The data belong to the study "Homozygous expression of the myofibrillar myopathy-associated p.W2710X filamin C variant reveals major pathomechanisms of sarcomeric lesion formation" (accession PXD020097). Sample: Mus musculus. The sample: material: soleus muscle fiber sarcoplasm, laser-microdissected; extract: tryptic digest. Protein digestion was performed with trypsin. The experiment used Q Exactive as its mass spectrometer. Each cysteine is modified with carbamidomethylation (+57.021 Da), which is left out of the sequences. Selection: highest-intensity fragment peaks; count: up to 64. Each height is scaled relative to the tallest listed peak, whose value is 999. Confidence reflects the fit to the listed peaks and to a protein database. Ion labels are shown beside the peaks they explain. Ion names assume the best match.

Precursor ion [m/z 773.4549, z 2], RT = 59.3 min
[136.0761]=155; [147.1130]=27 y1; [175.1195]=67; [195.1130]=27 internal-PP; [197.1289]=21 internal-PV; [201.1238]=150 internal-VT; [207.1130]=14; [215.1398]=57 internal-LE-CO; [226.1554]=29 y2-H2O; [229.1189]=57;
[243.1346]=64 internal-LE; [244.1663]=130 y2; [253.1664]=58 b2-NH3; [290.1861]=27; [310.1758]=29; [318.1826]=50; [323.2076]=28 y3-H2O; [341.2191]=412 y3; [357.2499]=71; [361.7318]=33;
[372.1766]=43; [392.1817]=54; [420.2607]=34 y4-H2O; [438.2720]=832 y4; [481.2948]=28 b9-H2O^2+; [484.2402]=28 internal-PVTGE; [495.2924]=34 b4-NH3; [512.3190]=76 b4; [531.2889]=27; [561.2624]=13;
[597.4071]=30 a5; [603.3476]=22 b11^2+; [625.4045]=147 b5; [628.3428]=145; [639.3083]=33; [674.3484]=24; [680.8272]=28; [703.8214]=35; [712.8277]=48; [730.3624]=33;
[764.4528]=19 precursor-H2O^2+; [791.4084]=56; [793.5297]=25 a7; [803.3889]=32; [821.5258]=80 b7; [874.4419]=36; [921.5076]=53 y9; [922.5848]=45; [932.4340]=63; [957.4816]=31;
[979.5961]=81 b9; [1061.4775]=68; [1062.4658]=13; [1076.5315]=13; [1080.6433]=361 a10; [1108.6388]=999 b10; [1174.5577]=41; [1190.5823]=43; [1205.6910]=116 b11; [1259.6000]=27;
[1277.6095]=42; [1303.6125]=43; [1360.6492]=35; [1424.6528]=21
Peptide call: LRLEIPVTGEPPPK - very strong
Modifications: none
Cleavages seen: 8 of 13
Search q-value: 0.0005
Source protein: Myosin-binding protein C, slow-type (Mybpc1, A0A571BEN1)
Residues: 530-543
Precursor neutral mass: 1544.895 Da